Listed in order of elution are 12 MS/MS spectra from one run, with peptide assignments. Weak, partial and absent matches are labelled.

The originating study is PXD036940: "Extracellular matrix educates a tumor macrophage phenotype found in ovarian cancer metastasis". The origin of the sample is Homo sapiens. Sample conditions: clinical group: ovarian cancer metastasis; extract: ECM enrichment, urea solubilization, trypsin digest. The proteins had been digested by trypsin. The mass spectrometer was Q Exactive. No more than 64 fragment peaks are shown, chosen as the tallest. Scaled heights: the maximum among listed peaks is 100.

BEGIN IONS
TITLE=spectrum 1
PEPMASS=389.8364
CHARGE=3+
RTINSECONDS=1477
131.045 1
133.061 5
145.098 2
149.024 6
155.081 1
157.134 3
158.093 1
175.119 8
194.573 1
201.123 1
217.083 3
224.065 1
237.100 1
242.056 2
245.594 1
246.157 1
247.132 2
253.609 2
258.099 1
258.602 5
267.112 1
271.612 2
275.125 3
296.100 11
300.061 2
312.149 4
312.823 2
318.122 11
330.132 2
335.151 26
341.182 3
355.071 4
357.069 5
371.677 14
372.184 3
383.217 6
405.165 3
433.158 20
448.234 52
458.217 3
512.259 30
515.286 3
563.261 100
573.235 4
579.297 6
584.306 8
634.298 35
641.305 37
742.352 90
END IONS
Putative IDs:
  (carb)-DHHTADLC(cam)R [medium]
Fragment ions: 563.261 y4+, 448.234 y3+, 634.298 y5+, 335.151 y2+, 433.158 b3+, 318.122 y2-NH3+, 296.100 b2+, 175.119 y1+, 258.602 b4-H2O++, 217.083 b3++, 275.125 internal-HH, 405.165 a3+, 247.132 internal-HH-CO, 131.045 a1+, 158.093 y1-NH3+

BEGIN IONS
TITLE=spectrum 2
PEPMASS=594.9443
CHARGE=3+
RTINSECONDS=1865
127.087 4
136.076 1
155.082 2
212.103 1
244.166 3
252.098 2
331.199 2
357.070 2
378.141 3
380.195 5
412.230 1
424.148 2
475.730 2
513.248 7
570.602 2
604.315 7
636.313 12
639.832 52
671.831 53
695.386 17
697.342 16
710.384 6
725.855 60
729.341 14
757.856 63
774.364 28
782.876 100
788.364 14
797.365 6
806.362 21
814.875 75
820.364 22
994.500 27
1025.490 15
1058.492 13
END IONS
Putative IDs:
  GPNGDAGRP(ox)GEP(ox)GLM(ox)GPR [very low]
  GPNGDAGRP(ox)GEP(ox)GLMGP(ox)R [very low]
The fragments leave the site open.
Fragment ions, taking the likeliest candidate: 782.876 y16-CH4SO++, 814.875 y16++, 757.856 y15++, 725.855 y15-CH4SO++, 671.831 y13++, 639.832 y13-CH4SO++, 994.500 y10-CH4SO+, 820.364 b9-H2O+, 806.362 y16-NH3++, 695.386 y7-CH4SO+, 697.342 y14-CH4SO++, 729.341 y14++, 1058.492 y10+, 636.313 y12++, 604.315 y12-CH4SO++, 380.195 y7++, 127.087 a2+, 155.082 b2+, 424.148 b5-NH3+, 252.098 b3-NH3+, 412.230 y4-CH4SO+, 212.103 internal-PN

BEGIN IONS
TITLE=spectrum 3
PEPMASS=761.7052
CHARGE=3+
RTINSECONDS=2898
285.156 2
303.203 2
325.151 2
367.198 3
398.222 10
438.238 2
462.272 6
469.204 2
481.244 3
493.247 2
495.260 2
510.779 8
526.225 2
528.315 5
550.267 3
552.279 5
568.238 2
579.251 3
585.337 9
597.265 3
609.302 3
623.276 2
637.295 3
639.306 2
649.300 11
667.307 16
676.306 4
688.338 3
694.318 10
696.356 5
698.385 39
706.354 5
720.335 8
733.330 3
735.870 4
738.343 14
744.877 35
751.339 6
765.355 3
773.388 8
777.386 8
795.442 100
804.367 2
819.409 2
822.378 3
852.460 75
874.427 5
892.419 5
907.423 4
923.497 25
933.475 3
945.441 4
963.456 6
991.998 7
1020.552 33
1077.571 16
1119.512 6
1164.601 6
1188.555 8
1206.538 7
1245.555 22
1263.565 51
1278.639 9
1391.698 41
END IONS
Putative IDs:
  GEGGPP(ox)GVAGPP(ox)GGSGPAGPP(ox)GPQGVK [medium]
Fragment ions: 795.442 y8+, 852.460 y9+, 1263.565 b16+, 1391.698 y16+, 698.385 y7+, 744.877 y17++, 1020.552 y11+, 923.497 y10+, 1245.555 b16-H2O+, 1077.571 y12+, 667.307 b8+, 738.343 b9+, 649.300 b8-H2O+, 398.222 y8++, 585.337 y6+, 1278.639 y15+, 510.779 y11++, 720.335 b9-H2O+, 773.388 y18++, 1206.538 b15+, 991.998 y23++, 1164.601 y13+, 1119.512 b14+, 552.279 internal-P(ox)GPQGV, 892.419 b11+, 528.315 y5+, 696.356 y16++, 735.870 y17-H2O++, 550.267 internal-PP(ox)GPQG, 367.198 internal-PP(ox)GV, 469.204 internal-PP(ox)GGSG, 438.238 internal-PP(ox)GVA, 285.156 internal-QGV, 495.260 internal-PP(ox)GVAG, 568.238 b7+, 325.151 internal-GGPP(ox), 303.203 y3+

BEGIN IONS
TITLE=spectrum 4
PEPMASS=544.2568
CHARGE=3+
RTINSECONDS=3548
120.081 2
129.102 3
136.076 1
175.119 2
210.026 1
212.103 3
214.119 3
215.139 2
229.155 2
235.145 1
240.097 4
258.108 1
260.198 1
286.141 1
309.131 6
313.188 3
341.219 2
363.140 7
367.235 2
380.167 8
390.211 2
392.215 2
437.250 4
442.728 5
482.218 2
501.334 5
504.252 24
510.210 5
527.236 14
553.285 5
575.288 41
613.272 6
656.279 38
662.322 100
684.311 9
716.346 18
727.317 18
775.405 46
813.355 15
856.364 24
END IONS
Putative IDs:
  (carb)-HQAFEAELSANQSR [fairly high]
Bonds covered: 11 of 13
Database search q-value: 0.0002
Fragment ions: 662.322 y6+, 775.405 y7+, 575.288 y5+, 656.279 b5+, 856.364 b7+, 504.252 y4+, 727.317 b6+, 527.236 b4+, 380.167 b3+, 363.140 b3-NH3+, 309.131 b2+, 510.210 b4-NH3+, 175.119 y1+, 390.211 y3+, 120.081 F immonium

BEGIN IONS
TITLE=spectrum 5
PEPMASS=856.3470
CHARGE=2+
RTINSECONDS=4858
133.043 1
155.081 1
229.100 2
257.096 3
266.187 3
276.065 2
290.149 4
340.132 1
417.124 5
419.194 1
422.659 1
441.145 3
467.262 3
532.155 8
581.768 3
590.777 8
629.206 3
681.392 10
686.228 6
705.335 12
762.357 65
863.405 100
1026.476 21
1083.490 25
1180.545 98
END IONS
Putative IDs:
  C(pyrocam)LC(cam)DPGYTGPTC(cam)ATR [medium]
Fragment ions: 863.405 y8+, 1180.545 y11+, 762.357 y7+, 1083.490 y10+, 1026.476 y9+, 705.335 y6+, 532.155 b4+, 590.777 y11++, 686.228 b6+, 417.124 b3+, 629.206 b5+, 581.768 y11-H2O++, 257.096 b2+, 276.065 internal-C(cam)D, 229.100 a2+, 419.194 internal-PGYT, 155.081 internal-PG, 133.043 C(cam) immonium

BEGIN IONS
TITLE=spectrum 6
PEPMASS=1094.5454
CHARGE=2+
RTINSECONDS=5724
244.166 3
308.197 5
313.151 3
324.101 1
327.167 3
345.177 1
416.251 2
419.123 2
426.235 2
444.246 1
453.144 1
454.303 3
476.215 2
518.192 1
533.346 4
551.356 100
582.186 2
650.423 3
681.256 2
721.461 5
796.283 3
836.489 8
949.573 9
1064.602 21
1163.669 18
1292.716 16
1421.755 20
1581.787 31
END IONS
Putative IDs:
  LSGSVYC(cam)EEVDIDAVPPLPK [high]
Bonds covered: 14 of 19
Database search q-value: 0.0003
Fragment ions: 551.356 y5+, 1581.787 y14+, 1064.602 y10+, 1421.755 y13+, 1163.669 y11+, 1292.716 y12+, 949.573 y9+, 836.489 y8+, 721.461 y7+, 308.197 internal-PPL, 454.303 y4+, 650.423 y6+, 244.166 y2+, 327.167 b4-H2O+, 582.186 internal-YC(cam)EE, 426.235 b5-H2O+, 419.123 internal-C(cam)EE, 416.251 a5+, 345.177 b4+, 453.144 internal-YC(cam)E, 444.246 b5+, 518.192 internal-C(cam)EEV, 324.101 internal-YC(cam)

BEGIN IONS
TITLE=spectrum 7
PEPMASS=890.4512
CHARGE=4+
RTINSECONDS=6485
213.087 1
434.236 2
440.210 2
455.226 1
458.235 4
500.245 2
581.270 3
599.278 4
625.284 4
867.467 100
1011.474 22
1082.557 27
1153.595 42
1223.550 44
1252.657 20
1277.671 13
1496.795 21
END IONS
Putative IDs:
  TAGPQGSPLSDPDVQITGNNIMLVASQPALQGPER [fairly high]
Bonds covered: 10 of 34
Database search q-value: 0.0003
Fragment ions: 867.467 y8+, 1223.550 b13+, 1153.595 y11+, 1082.557 y10+, 1011.474 b11+, 1496.795 y14+, 1252.657 y12+, 458.235 y4+, 625.284 internal-PLSDPD, 599.278 b7+, 581.270 b7-H2O+, 434.236 y8++, 455.226 b5+, 213.087 internal-DP

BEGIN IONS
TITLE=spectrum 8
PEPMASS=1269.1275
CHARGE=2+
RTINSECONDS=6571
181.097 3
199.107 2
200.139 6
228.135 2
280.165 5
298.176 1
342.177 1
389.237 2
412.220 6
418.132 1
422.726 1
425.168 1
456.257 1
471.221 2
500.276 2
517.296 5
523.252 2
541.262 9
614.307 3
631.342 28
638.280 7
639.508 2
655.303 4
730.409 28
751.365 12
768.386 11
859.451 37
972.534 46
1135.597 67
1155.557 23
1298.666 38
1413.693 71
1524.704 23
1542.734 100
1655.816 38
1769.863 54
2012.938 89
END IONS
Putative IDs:
  NIPTVNENLEN(deam)YYLEVNQLEK [high]
Bonds covered: 14 of 20
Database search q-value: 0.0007
Fragment ions: 1542.734 y12+, 2012.938 y16+, 1413.693 y11+, 1135.597 y9+, 1769.863 y14+, 972.534 y8+, 1655.816 y13+, 1298.666 y10+, 859.451 y7+, 730.409 y6+, 631.342 y5+, 1155.557 y19++, 1524.704 y12-H2O+, 751.365 b7-NH3+, 768.386 b7+, 541.262 internal-PTVNE, 412.220 internal-PTVN, 200.139 a2+, 280.165 internal-PTV-H2O, 517.296 y4+, 655.303 internal-PTVNEN, 181.097 internal-PT-H2O, 614.307 y5-NH3+, 471.221 internal-NENL, 228.135 b2+, 199.107 internal-PT, 500.276 y4-NH3+, 389.237 y3+, 298.176 internal-PTV, 342.177 internal-VNQ

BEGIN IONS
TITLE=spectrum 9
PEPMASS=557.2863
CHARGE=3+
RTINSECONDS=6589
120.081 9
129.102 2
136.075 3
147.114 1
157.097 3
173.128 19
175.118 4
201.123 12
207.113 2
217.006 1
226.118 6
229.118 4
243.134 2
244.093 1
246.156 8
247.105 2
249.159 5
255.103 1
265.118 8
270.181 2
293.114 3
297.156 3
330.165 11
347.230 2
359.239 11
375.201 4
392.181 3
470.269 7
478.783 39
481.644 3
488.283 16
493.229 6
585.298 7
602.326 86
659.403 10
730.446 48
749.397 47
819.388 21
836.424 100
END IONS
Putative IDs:
  SLEYLDLSFNQ(deam)IAR [fairly high]
Bonds covered: 10 of 13
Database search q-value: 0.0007
Fragment ions: 836.424 y7+, 602.326 y5+, 749.397 y6+, 173.128 a2+, 488.283 y4+, 201.123 b2+, 330.165 b3+, 359.239 y3+, 120.081 F immonium, 246.156 y2+, 265.118 internal-EY-CO, 585.298 y5-NH3+, 470.269 y4-H2O+, 493.229 b4+, 175.118 y1+, 229.118 internal-LD, 375.201 y6++, 392.181 internal-YLD, 136.075 Y immonium, 293.114 internal-EY, 243.134 internal-LE, 244.093 internal-NQ(deam)

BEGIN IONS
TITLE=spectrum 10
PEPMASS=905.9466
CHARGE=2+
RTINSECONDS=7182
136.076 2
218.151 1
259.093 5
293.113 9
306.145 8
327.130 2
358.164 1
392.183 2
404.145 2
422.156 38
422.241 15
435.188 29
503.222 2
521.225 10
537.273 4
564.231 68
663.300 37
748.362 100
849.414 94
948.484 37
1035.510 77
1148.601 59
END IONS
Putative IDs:
  (carb)-VYEEVLSVTPNDGFAK [fairly high]
Bonds covered: 11 of 15
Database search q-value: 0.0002
Fragment ions: 748.362 y7+, 849.414 y8+, 1035.510 y10+, 564.231 b4+, 1148.601 y11+, 422.156 internal-YEE, 663.300 b5+, 948.484 y9+, 435.188 b3+, 422.241 y4+, 521.225 internal-YEEV, 293.113 internal-YE, 306.145 b2+, 259.093 internal-EE, 537.273 y5+, 136.076 Y immonium, 327.130 internal-PND, 404.145 internal-YEE-H2O, 358.164 internal-EEV, 218.151 y2+

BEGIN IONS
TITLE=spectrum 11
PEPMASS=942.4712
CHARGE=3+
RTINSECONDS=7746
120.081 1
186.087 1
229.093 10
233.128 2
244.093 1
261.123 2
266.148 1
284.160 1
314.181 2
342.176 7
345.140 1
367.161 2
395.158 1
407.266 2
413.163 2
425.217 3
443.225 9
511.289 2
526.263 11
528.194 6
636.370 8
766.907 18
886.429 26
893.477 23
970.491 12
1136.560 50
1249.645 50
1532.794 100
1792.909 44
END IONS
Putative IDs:
  (carb)-GQLTTDQVFPYPSVLNEEQTQFLK [very low]
Fragment ions: 1532.794 y13+, 1249.645 y10+, 1136.560 y9+, 1792.909 y15+, 886.429 b8+, 893.477 y7+, 766.907 y13++, 970.491 y16++, 526.263 b5-H2O+, 229.093 b2+, 443.225 b4+, 636.370 y5+, 342.176 b3+, 425.217 b4-H2O+, 407.266 y3+, 233.128 internal-PY-CO, 511.289 internal-PSVLN, 314.181 a3+, 261.123 internal-PY, 284.160 internal-PSV, 120.081 F immonium, 244.093 internal-DQ, 345.140 internal-TDQ, 266.148 internal-PSV-H2O

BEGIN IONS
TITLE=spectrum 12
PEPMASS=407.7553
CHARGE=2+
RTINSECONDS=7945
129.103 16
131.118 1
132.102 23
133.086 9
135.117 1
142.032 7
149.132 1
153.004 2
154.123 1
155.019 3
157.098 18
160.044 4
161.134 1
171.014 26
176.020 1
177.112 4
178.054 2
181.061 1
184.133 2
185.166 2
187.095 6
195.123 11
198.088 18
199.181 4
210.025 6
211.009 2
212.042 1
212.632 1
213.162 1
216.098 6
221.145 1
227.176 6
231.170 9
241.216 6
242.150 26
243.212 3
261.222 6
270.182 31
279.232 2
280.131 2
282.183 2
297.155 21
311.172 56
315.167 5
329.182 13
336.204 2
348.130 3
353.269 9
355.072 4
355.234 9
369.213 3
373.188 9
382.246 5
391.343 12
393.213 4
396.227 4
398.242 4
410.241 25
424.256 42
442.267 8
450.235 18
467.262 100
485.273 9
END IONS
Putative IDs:
  (carb)-LLQSVVI [fairly high]
Bonds covered: 6 of 6
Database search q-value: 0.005
Fragment ions: 467.262 b4-H2O+, 311.172 internal-LQS-H2O, 270.182 b2+, 132.102 y1+, 297.155 internal-QSV-H2O, 157.098 b1+, 129.103 a1+, 329.182 internal-LQS, 485.273 b4+, 231.170 y2+, 315.167 internal-QSV, 398.242 b3+, 213.162 y2-H2O+